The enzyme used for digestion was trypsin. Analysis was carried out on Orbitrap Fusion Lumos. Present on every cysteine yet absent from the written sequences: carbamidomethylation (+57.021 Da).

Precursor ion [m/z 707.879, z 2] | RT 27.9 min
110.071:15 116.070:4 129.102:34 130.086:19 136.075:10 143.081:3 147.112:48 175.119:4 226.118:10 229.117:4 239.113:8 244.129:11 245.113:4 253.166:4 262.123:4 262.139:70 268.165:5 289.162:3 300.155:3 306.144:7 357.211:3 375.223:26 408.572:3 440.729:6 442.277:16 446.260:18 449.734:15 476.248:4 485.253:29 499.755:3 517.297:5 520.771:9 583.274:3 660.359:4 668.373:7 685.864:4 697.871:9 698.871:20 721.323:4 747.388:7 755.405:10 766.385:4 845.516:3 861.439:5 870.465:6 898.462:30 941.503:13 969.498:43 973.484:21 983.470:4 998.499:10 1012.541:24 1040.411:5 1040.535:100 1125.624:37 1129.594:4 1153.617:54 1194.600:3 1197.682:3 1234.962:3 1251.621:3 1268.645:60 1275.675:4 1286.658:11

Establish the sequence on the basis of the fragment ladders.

The neutral mass calculated from the precursor m/z 707.879 and charge 2+ is 1413.743 Da.

y series, C-terminal end first, starting from the mass of water plus a proton (19.018):
y1 147.112: +128.094 = K
y2 262.139: +115.027 = D
y3 375.223: +113.084 = L/I
y4 446.260: +71.037 = A
y5 517.297: +71.037 = A
y6 660.359: +143.062 = E(+14.02)
y7 747.388: +87.029 = S
y9 973.484: +226.096 = maybe E + P; order not shown
y10 1129.594: +156.110 = R
Intact peptide (MH+) less the final y ion: 285.16 = maybe E + R, or V + W; order not shown

b ions: N-terminus first, starting mass one proton (1.007):
b(n) 442.277: +441.270 = residues not identified by this step
b(n) 668.373: +226.096 = maybe E + P; order not shown
b(n) 755.405: +87.032 = S
b(n) 898.462: +143.057 = E(+14.02)
b(n) 969.498: +71.036 = A
b(n) 1040.535: +71.037 = A
b(n) 1153.617: +113.082 = L/I
b(n) 1268.645: +115.028 = D
Difference between MH+ less water and the last b ion: 128.10 = K

What the steps support is [285.16 Da]R[226.096 Da]SE(me)AALDK; they leave the rest open. L = Leu or Ile.

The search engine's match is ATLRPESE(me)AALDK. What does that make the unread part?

285.16 Da is ATL, whose residues add up to 285.169.
226.096 Da is PE, whose residues add up to 226.095.
Its calculated mass is 1413.746 Da, and the precursor gives 1413.743.

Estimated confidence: high, 90%
Peak identities:
| m/z | ion |
|---|---|
| 1040.535 | b10 |
| 262.139 | y2 |
| 1268.645 | b12 |
| 1153.617 | b11 |
| 147.112 | y1 |
| 969.498 | b9 |
| 1125.624 | a11 |
| 129.102 | y1-H2O |
| 898.462 | b8 |
| 485.253 | b9++ |
| 375.223 | y3 |
| 1012.541 | a10 |
| 973.484 | y9 |
| 698.871 | p-H2O++ |
| 130.086 | y1-NH3 |
| 446.260 | y4 |
| 442.277 | b4 |
| 449.734 | b8++ |
| 941.503 | a9 |
| 244.129 | y2-H2O |
| 755.405 | b7 |
| 520.771 | b10++ |
| 747.388 | y7 |
| 668.373 | b6 |
| 440.729 | b8-H2O++ |
| 870.465 | a8 |
| 268.165 | b3-H2O |
| 517.297 | y5 |
| 245.113 | y2-NH3 |
| 476.248 | b9-H2O++ |
| 229.117 | internal LD |
| 1129.594 | y10 |
| 660.359 | y6 |
| 143.081 | internal AA |
| 357.211 | y3-H2O |
| 300.155 | internal ALD |
| 1251.621 | b12-NH3 |